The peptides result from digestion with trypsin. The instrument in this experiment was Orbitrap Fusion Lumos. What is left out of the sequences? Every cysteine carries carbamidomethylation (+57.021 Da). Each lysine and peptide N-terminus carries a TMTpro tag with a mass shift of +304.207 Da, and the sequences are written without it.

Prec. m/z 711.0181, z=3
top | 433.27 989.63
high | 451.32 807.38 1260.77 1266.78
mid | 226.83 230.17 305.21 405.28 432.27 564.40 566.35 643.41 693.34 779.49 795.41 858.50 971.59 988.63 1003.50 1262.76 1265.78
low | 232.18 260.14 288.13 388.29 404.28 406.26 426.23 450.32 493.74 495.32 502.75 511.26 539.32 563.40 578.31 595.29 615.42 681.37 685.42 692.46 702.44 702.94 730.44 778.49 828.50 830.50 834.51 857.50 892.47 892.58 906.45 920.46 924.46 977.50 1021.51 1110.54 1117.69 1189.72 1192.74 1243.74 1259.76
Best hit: TGDDNITWENDDK - almost certain, 99%
Modified residues: only the fixed ones; Calculated mass: 2130.0362 Da; Precursor mass error: -1.8 ppm; Order not fixed by the main ion series: G2-D3
What each peak is:
- cleaved tag, 305.21
- b1, 406.26
- y1, 451.32
- y2, 566.35
- b3, 578.31
- y3, 681.37
- b4, 693.34
- y4, 795.41
- b5, 807.38
- a6, 892.47
- y5-H2O, 906.45
- b6, 920.46
- y5, 924.46
- b7-H2O, 1003.50
- b7, 1021.51
- y6, 1110.54
Probably mixed in: QPLSQIK/2 at m/z 711.45, with y2 564.40, b3 643.41, y3 692.46, b4 730.44, y4 779.49, b5 858.50, y5 892.58, b6 971.59, y6 989.63